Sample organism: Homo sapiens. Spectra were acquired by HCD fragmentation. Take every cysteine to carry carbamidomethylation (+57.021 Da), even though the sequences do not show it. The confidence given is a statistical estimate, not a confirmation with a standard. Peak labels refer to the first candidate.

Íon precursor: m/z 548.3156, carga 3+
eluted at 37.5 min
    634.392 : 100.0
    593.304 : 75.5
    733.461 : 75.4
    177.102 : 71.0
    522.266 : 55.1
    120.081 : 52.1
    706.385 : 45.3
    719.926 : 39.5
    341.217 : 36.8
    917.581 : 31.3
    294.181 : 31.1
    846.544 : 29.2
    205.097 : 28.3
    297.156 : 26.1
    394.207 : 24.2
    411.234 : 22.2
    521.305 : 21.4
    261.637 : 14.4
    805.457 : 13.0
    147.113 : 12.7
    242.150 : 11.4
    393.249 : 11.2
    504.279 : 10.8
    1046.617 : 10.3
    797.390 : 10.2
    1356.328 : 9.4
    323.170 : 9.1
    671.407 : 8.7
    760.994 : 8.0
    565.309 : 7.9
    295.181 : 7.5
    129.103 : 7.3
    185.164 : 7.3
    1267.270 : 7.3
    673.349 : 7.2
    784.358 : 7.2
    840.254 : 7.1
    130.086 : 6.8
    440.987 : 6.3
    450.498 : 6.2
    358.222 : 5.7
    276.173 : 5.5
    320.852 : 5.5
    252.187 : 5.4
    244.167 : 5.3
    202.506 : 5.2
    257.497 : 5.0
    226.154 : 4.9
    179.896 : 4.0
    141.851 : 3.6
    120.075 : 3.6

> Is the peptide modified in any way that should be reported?
No, nothing to report.

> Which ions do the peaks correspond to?
120.081 F immonium | 129.103 y(1)-H2O | 130.086 y(1)-NH3 | 147.113 y(1) | 177.102 a(2) | 205.097 b(2) | 242.150 internal-LQ | 294.181 y(2) | 297.156 internal-PGAA | 323.170 internal-PPGA | 341.217 internal-VLQ | 393.249 y(3) | 394.207 internal-PPGAA | 504.279 y(4)-NH3 | 521.305 y(4) | 522.266 internal-PPGAAQ | 634.392 y(5) | 719.926 y(14)²⁺ | 733.461 y(6) | 797.390 b(9) | 846.544 y(7) | 917.581 y(8)

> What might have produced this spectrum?
GFPPGAAQALVLQVFK
Assignment confidence: 99%

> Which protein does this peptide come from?
NudC domain-containing protein 3 (NUDCD3, Q8IVD9), residues 52 to 67.